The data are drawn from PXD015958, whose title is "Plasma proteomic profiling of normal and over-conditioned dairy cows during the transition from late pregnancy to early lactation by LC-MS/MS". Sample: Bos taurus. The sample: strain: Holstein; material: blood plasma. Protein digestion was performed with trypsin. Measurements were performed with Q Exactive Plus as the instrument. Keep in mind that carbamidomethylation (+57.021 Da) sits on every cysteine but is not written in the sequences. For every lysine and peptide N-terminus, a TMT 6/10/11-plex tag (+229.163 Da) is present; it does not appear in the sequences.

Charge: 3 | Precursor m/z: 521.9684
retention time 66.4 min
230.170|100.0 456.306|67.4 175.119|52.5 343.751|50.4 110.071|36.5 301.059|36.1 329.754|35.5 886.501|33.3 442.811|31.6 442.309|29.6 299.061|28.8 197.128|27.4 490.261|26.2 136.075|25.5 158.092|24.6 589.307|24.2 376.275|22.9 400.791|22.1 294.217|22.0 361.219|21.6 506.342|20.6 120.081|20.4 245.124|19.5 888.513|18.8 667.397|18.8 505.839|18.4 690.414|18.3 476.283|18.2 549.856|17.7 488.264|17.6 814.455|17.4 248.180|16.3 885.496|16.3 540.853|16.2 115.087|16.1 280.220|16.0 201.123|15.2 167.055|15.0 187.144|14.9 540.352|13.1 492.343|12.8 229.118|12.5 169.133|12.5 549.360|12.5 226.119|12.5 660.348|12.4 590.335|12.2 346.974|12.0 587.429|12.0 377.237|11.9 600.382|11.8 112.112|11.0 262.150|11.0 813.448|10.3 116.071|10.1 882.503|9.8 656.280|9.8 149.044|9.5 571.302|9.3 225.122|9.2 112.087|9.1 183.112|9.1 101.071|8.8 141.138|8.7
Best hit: unassigned
Measured neutral mass: 1562.883 Da